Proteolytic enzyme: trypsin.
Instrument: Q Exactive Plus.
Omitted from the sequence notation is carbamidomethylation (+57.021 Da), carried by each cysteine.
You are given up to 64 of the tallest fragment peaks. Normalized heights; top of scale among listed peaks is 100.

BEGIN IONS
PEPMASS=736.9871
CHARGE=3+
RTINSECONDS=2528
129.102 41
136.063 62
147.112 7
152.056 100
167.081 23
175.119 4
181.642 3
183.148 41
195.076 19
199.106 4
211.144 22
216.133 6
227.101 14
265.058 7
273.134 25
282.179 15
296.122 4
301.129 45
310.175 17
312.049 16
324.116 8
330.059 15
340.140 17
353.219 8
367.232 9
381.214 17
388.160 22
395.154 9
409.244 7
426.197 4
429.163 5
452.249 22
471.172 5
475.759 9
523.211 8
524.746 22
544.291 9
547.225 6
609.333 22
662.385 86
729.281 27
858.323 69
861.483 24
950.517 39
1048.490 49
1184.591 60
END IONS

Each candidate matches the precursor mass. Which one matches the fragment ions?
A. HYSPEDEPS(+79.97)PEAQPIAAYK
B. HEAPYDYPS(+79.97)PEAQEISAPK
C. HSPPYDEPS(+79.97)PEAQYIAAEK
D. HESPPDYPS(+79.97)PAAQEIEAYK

The answer is HYSPEDEPS(+79.97)PEAQPIAAYK, option A. Series b and y, matched ions: 11 for A, 1 for B, 1 for C and 4 for D.

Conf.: high
Marked peaks:
- y1-H2O+, 129.102
- y1+, 147.112
- a2+, 273.134
- PIA internal, 282.179
- b2+, 301.129
- y2+, 310.175
- PIAA internal, 353.219
- y3+, 381.214
- b3+, 388.160
- PEAQ internal, 426.197
- SPED internal, 429.163
- y4+, 452.249
- PEDE internal, 471.172
- y10++, 544.291
- y6+, 662.385
- b6+, 729.281
- b7+, 858.323
- y8+, 861.483